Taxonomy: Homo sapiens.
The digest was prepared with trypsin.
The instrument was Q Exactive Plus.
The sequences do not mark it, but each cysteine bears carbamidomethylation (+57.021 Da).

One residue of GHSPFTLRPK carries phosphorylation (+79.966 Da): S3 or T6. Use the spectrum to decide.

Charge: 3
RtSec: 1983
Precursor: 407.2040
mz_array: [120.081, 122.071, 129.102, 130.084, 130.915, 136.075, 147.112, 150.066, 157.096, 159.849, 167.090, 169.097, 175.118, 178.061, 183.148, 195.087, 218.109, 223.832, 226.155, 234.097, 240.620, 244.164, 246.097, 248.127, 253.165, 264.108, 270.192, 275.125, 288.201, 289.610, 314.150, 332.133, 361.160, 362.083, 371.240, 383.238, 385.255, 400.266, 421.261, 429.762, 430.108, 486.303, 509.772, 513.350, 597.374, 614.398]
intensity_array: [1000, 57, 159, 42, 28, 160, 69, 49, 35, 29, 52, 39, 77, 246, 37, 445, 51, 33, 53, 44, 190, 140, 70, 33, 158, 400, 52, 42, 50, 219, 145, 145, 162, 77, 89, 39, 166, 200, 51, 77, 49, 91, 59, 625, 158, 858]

Ion evidence (b3 at 362.083, y7²⁺ at 429.762 and y5 at 614.398) fits S3, not T6. Localized to S3: GHS(+79.97)PFTLRPK.

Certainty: 99%
Peak identities:
Imm-F 120.081
y5 614.398
y4 513.350
b2 195.087
b3-H3PO4 264.108
y3 400.266
b4-H3PO4 361.160
y1-H2O 129.102
y5-NH3 597.374
y2 244.164
int. TLR 371.240
y7²⁺ 429.762
b3 362.083
y1 147.112
y2-H2O 226.155
a2 167.090
int. LR 270.192
y1-NH3 130.084
y3-NH3 383.238